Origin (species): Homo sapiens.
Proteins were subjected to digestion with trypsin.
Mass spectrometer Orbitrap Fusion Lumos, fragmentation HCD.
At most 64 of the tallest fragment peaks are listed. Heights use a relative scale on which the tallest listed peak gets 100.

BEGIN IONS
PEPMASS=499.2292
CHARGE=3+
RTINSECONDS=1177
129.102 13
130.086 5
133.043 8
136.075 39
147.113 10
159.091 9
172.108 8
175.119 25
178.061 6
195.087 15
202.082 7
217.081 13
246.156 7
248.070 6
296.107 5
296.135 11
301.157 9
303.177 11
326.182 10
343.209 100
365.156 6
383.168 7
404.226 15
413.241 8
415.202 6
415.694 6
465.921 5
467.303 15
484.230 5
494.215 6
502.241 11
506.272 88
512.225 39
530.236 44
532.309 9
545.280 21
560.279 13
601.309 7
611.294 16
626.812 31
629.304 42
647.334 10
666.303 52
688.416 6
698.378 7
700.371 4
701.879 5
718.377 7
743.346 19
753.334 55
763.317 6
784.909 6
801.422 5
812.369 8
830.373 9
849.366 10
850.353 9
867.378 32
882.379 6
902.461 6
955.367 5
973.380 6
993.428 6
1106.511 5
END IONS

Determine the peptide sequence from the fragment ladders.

Precursor m/z 499.2292, charge 3+, neutral mass 1494.666 Da.

y series, read from the C-terminus, starting from water plus a proton (19.018):
y1 175.119: +156.101 = R
y2 246.156: +71.037 = A
y3 343.209: +97.053 = P
y4 506.272: +163.063 = Y
y5 666.303: +160.031 = C(+57.02)
y6 753.334: +87.031 = S
y7 867.378: +114.044 = N
From the last y ion up to MH+: 628.30 = an open gap

Take a proton (1.007) as the start and read the b series from the N-terminus:
b2 195.087: +194.080 = a gap that fits G + H (order open)
b3 296.135: +101.048 = T
b4 383.168: +87.033 = S
b5 530.236: +147.068 = F
b6 629.304: +99.068 = V
b7 743.346: +114.042 = N
b8 830.373: +87.027 = S

That gives (194.080 Da)TSFVNSC(cam)YPAR; these steps do not settle the rest.

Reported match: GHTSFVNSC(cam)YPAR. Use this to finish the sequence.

GH accounts for the 194.080 gap (calc. 194.080).
Its calculated mass is 1494.667 Da, and the precursor gives 1494.666.

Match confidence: confident
Peak identities:
m/z 133.043: immonium C(cam)
m/z 136.075: immonium Y
m/z 172.108: y3(2+)
m/z 175.119: y1
m/z 195.087: b2
m/z 202.082: int(NS)
m/z 246.156: y2
m/z 248.070: int(SC(cam))
m/z 296.135: b3
m/z 326.182: y3-NH3
m/z 343.209: y3
m/z 365.156: b4-H2O
m/z 383.168: b4
m/z 415.694: b8(2+)
m/z 502.241: a5
m/z 506.272: y4
m/z 512.225: b5-H2O
m/z 530.236: b5
m/z 601.309: a6
m/z 611.294: b6-H2O
m/z 629.304: b6
m/z 666.303: y5
m/z 743.346: b7
m/z 753.334: y6
m/z 812.369: b8-H2O
m/z 830.373: b8
m/z 849.366: y7-H2O
m/z 850.353: y7-NH3
m/z 867.378: y7
m/z 973.380: b9-NH3